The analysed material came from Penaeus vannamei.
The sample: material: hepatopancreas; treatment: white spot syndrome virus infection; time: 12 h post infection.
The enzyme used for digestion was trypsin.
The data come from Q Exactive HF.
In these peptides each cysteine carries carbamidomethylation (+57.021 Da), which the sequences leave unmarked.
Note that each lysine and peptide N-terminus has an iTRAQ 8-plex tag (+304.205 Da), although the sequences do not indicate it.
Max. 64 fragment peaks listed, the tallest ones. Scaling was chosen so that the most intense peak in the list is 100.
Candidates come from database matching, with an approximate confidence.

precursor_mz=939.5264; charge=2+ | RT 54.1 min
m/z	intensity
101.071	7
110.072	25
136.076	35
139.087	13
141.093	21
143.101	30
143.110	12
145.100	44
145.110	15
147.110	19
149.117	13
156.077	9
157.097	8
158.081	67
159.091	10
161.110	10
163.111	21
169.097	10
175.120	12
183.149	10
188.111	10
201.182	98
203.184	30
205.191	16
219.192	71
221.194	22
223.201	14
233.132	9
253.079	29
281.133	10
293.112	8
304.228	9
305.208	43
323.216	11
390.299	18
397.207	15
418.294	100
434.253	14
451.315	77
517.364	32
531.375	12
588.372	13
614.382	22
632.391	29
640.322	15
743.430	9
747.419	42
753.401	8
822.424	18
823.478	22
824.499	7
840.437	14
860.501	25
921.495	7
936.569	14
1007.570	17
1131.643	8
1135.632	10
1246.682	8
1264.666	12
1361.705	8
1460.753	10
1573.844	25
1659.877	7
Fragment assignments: 451.32 is y1, 614.38 is y2, 743.43 is y3, 1131.64 is y6, 1246.68 is y7, 1361.71 is y8, 1460.75 is y9, 418.29 is b1, 517.36 is b2, 632.39 is b3, 747.42 is b4, 860.50 is b5, 1007.57 is b6, 1135.63 is b7, 1264.67 is b8, 390.30 is a1, 101.07 is imm(Q), 136.08 is imm(Y)
Likeliest peptide: LVDDLFQEYK, probability 99%
Chemical formula: C73[13C]14H136N18[15N]2O25
Theoretical neutral mass: 1877.0396 Da
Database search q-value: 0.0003